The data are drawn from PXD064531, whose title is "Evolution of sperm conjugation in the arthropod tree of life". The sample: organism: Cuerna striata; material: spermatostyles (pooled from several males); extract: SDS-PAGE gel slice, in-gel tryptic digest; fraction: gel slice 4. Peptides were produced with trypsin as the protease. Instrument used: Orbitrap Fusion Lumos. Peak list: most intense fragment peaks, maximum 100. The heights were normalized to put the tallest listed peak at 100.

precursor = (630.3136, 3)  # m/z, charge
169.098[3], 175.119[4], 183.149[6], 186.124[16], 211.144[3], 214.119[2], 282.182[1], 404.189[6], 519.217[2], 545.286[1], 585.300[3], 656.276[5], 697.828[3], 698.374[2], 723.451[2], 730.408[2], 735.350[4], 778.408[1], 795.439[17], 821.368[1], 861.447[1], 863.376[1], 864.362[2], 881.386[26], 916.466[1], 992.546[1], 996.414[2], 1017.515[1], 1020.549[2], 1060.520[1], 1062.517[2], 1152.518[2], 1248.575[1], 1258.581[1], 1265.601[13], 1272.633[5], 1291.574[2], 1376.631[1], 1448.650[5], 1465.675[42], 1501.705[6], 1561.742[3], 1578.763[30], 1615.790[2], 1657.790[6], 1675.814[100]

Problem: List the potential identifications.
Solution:
1. NVPLAELRDPQHDNDR, 0.99

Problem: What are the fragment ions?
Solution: y14 1675.81, y12 1465.68, y13 1578.76, y7 881.39, a2 186.12, y10 1265.60, y3 404.19, int(PL-CO) 183.15, y12-NH3 1448.65, y5 656.28, y1 175.12, y11++ 697.83, int(PL) 211.14, y13-NH3 1561.74, b2 214.12, y8 996.41, y4 519.22, y7-NH3 864.36, y9 1152.52, y10-NH3 1248.58, y11-H2O 1376.63, y7-H2O 863.38, int(PLA) 282.18

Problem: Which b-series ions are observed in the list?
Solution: b2.

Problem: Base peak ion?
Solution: m/z 1675.814 corresponds to y14, i.e. the last 14 residues (PLAELRDPQHDNDR), charge 1+.

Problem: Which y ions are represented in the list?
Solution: y1, y3, y4, y5, y7, y8, y9, y10, y11, y12, y13 and y14.